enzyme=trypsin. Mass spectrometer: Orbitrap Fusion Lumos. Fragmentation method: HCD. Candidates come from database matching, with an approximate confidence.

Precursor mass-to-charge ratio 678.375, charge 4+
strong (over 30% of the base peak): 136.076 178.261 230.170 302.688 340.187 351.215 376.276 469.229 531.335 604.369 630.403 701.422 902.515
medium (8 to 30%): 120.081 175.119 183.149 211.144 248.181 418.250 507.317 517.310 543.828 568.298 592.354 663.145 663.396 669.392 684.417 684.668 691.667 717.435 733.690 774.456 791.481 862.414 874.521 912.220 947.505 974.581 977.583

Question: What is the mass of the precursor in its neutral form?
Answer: The expression (m/z − 1.00728) × 4 evaluates to 2709.471 Da.

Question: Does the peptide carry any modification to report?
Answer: Yes. The peptide carries the following: a TMT 6/10/11-plex tag on the N-terminus and a TMT 6/10/11-plex tag on K20.

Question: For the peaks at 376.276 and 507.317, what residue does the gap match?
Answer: Gap: 131.041 | Match: methionine (M) | Residue mass: 131.040

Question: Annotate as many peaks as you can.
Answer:
y1 +K(tmt)	376.276
y2 +M	507.317
y3 +P	604.369
y3++	302.688
y4 +P	701.422
y4++	351.215
b2 +(tmt)-TS	418.250
b3 +L	531.335
b4 +V	630.403
b5 +S	717.435
b6 +G	774.456
b7 +Q	902.515
a7	874.521
int. PL-CO	183.149
int. PL	211.144
int. PLE	340.187
int. PLEE	469.229
int. PLEEV	568.298
immonium Y	136.076
intact tag	230.170

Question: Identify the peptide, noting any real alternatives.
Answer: (tmt)-TSLVSGQPLEEVITYYPPMK(tmt)
Conf.: very high

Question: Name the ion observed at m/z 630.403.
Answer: m/z 630.403 is b4: the first 4 residues (TSLV), charge 1+.

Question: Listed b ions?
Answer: b2, b3, b4, b5, b6 and b7.